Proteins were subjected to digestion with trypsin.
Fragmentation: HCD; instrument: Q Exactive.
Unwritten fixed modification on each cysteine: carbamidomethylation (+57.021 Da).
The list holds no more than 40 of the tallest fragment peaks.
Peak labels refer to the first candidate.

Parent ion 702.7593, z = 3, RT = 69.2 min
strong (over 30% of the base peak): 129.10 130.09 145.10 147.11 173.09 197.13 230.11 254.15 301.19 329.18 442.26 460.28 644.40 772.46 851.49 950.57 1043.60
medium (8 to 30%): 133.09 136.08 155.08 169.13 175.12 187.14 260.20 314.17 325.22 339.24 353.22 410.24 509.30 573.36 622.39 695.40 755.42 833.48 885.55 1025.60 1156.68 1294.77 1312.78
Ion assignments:
ion	m/z
y1 +K	147.11
y2 +I	260.20
y4 +EA	460.28
y5 +L	573.36
y6 +A	644.40
y7 +Q	772.46
y8 +L	885.55
y10 +GT	1043.60
y11 +I	1156.68
y13 +GV	1312.78
b2 +TA	173.09
b3 +G	230.11
b4 +V	329.18
b5 +L	442.26
b8 +GPV	695.40
b10 +VG	851.49
b11 +V	950.57
y1-18	129.10
y1-17	130.09
y7-17	755.42
y10-18	1025.60
y13-18	1294.77
b2-18	155.08
b10-18	833.48
a2	145.10
a4	301.19
PV-28 internal	169.13
PV internal	197.13
GPV internal	254.15
ALE internal	314.17
GPVV internal	353.22
Candidate: TAGVLGPVVGVIGTLQALEAIK - very high
Mods: none | Monoisotopic mass: 2105.2460 Da | Cleavages seen: 16 of 21 | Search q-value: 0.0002 | Neutral mass: 2105.256 Da | Order not fixed by the main ion series: T1-A2, G6-V8, G13-T14, E19-A20